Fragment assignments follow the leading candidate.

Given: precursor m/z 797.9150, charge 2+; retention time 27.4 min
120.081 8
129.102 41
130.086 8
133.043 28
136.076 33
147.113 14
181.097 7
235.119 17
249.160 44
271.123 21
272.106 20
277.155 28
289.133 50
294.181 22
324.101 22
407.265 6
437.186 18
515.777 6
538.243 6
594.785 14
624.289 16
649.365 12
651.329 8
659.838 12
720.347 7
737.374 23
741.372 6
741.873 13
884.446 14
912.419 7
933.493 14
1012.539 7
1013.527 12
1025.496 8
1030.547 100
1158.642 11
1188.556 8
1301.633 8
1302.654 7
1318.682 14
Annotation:
- 120.081: immonium F
- 129.102: y1-H2O
- 130.086: y1-NH3
- 133.043: immonium C(cam)
- 136.076: immonium Y
- 147.113: y1
- 235.119: int PH
- 249.160: a2
- 277.155: b2
- 289.133: int C(cam)K
- 294.181: y2
- 324.101: int YC(cam)
- 407.265: y3
- 437.186: b3
- 515.777: y8++
- 594.785: b9++
- 624.289: int PHFNQ
- 649.365: y5
- 651.329: b10++
- 659.838: y10++
- 737.374: int PHFNQL
- 741.372: y11++
- 933.493: y7
- 1013.527: y8-NH3
- 1030.547: y8
- 1158.642: y9
- 1188.556: b9
- 1318.682: y10
Match: IYC(cam)KPHFNQLFK (firm)
Modifications: carbamidomethylation on C3
Chemical formula: C76H111N19O17S
Precursor mass error: +1.8 ppm
Explained intensity: 83%
Backbone bonds with an ion: 9 of 11
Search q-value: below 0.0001
Measured neutral mass: 1593.815 Da
Residues the ladder does not order: H6-F7, N8-Q9

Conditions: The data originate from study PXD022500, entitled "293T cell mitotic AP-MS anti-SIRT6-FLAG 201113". Derived from Homo sapiens. Recorded for this sample: strain: HEK293T; material: cells; treatment: paclitaxel (mitotic arrest); time: mitosis; medium: DMEM with 10% fetal bovine serum; extract: anti-FLAG immunoprecipitation, in-gel digest. The protein sample was treated with trypsin for digestion. The instrument in this experiment was Q Exactive HF; ions were fragmented by HCD.